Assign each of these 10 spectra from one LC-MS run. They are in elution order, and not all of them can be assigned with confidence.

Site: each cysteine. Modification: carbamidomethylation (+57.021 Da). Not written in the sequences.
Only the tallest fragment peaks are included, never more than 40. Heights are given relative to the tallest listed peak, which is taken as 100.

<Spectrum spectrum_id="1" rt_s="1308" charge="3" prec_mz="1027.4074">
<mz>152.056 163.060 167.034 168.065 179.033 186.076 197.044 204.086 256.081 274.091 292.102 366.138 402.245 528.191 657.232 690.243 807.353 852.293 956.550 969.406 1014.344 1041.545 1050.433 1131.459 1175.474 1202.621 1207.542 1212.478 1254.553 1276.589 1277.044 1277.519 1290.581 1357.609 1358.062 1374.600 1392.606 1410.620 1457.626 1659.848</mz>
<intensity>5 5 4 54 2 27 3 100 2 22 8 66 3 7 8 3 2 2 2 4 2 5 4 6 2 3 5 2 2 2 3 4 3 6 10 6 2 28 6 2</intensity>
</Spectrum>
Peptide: unassigned

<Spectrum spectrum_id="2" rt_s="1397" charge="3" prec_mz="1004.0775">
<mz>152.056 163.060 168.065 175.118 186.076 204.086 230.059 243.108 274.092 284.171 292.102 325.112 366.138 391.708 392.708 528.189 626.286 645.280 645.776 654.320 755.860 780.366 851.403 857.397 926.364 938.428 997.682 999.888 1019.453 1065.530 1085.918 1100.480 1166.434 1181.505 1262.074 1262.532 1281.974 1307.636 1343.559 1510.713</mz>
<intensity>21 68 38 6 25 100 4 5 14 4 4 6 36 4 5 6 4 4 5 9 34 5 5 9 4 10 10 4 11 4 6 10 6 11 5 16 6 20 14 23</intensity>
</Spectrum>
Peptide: NQTLAGEYFHK carrying about 1703 Da of N-glycan of unsettled composition
Assignment confidence: very likely, 90%
Fragment annotation:
204.086  oxonium HexNAc
168.065  oxonium HexNAc-2H2O
366.138  oxonium HexHexNAc
755.860  Y1 2+
186.076  oxonium HexNAc-H2O
1510.713  Y1
1307.636  Y0
1019.453  Y4 2+
1100.480  Y5 2+
938.428  Y3 2+
654.320  Y0 2+
857.397  Y2 2+
528.189  oxonium Hex2HexNAc
851.403  y7
780.366  y6
243.108  b2
1065.530  y9
284.171  y2

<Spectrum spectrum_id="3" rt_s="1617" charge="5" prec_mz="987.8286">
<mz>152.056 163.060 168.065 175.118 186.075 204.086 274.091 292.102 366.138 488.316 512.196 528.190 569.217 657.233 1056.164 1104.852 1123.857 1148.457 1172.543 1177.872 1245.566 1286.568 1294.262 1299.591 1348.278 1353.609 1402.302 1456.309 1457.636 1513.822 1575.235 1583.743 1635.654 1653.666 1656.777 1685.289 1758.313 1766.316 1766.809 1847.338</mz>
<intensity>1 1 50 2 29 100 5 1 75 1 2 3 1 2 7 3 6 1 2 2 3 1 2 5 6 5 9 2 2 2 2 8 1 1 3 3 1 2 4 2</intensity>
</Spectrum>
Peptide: no confident match

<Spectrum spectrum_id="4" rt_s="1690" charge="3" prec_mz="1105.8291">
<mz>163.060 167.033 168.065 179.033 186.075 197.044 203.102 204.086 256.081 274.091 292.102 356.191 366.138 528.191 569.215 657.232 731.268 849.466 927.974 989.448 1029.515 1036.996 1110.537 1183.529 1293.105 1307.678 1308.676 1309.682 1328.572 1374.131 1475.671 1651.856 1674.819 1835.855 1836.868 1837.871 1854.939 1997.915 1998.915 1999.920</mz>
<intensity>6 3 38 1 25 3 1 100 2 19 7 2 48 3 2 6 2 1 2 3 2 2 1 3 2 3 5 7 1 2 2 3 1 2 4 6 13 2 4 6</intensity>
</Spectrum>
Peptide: no peptide assigned

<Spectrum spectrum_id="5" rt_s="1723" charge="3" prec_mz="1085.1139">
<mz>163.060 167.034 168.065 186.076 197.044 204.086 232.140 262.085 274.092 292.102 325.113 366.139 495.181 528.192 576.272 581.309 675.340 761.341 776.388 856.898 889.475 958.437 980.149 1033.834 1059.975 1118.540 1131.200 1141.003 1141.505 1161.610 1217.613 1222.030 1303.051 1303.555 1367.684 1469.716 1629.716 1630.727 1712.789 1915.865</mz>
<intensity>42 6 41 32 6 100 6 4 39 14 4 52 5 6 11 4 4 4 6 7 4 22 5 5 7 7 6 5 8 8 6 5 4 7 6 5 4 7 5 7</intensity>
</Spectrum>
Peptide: NM(+15.99)SFVNDLTVTQDGR with an N-glycan of about 1541 Da, composition not settled
Assignment confidence: very likely, 90%
Fragment annotation:
204.086  oxonium HexNAc
366.139  oxonium HexHexNAc
168.065  oxonium HexNAc-2H2O
186.076  oxonium HexNAc-H2O
958.437  Y1 2+
576.272  y5
1141.505  Y3 2+ 13C
1915.865  Y1
1118.540  y10
1059.975  Y2 2+
1303.555  Y5 2+ 13C
856.898  Y0 2+
776.388  y7
528.192  oxonium Hex2HexNAc
1217.613  y11
232.140  y2
1141.003  Y3 2+
1222.030  Y4 2+
1712.789  Y0
889.475  y8
262.085  b2
675.340  y6
1303.051  Y5 2+

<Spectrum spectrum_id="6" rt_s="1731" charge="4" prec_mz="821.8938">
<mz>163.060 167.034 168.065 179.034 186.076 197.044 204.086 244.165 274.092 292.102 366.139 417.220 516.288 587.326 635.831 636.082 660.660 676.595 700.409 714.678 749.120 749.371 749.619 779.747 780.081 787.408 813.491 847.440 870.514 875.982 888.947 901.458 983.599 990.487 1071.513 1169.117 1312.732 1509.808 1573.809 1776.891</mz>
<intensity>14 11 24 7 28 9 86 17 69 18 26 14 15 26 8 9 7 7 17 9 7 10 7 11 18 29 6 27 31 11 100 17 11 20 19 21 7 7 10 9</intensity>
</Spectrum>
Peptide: unidentified

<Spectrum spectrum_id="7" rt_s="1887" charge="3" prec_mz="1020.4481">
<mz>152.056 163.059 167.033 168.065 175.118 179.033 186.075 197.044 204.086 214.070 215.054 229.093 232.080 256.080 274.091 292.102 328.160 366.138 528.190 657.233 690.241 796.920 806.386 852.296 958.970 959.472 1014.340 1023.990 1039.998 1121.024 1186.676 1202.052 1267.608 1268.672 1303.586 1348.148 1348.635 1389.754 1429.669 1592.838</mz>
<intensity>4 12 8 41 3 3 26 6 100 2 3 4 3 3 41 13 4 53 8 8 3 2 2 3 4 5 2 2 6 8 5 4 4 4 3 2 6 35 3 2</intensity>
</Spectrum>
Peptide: NNVITLN(+1872.65)ITGK
Assignment confidence: very likely, 90%
Order taken from the database: I4-K11
Fragment annotation:
204.086  oxonium HexNAc
366.138  oxonium HexHexNAc
274.091  oxonium NeuAc-H2O
168.065  oxonium HexNAc-2H2O
1389.754  Y1
186.075  oxonium HexNAc-H2O
292.102  oxonium NeuAc
657.233  oxonium HexHexNAcNeuAc
528.190  oxonium Hex2HexNAc
1039.998  Y5 2+
1186.676  Y0
959.472  Y4 2+ 13C
328.160  b3
229.093  b2
958.970  Y4 2+
1592.838  Y2
796.920  Y2 2+

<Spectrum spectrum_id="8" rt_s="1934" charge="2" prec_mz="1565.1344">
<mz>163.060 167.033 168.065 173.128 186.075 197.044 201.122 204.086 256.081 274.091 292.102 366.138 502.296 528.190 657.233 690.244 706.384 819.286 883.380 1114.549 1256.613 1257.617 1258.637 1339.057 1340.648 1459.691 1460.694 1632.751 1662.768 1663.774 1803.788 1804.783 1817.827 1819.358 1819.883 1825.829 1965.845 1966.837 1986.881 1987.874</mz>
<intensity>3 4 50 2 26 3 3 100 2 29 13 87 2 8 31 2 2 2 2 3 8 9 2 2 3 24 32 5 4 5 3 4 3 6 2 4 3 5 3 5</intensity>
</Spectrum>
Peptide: DIYTFDGALN(+1872.65)K
Assignment confidence: very likely, 90%
Order taken from the database: D1-D6, G7-A8, L9-K11
Fragment annotation:
204.086  oxonium HexNAc
366.138  oxonium HexHexNAc
168.065  oxonium HexNAc-2H2O
1460.694  Y1 13C
657.233  oxonium HexHexNAcNeuAc
274.091  oxonium NeuAc-H2O
186.075  oxonium HexNAc-H2O
1459.691  Y1
292.102  oxonium NeuAc
1257.617  Y0 13C
1256.613  Y0
528.190  oxonium Hex2HexNAc
1987.874  Y4 13C
1663.774  Y2 13C
1662.768  Y2
201.122  a2
1986.881  Y4
502.296  y5
883.380  b8

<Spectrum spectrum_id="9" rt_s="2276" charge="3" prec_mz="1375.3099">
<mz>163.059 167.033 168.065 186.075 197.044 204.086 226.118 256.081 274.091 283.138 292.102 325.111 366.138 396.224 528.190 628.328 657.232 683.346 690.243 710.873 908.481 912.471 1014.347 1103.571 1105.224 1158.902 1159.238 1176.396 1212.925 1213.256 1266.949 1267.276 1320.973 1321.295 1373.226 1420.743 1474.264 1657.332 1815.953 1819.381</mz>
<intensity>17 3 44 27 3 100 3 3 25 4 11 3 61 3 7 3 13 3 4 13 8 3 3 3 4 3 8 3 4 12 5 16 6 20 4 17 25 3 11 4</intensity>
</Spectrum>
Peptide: unknown

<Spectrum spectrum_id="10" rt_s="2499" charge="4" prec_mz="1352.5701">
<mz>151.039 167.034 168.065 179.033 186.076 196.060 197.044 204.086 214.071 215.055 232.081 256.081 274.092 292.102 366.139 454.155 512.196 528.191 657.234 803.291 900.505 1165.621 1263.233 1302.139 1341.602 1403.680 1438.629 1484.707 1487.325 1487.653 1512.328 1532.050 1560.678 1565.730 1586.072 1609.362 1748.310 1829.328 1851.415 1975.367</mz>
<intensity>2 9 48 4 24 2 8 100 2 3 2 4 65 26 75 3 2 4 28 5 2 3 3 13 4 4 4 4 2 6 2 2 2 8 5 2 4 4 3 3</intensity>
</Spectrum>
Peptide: no peptide assigned

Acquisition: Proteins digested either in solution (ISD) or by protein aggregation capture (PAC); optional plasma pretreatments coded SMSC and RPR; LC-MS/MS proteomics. Digested with trypsin. The fragments were produced by HCD.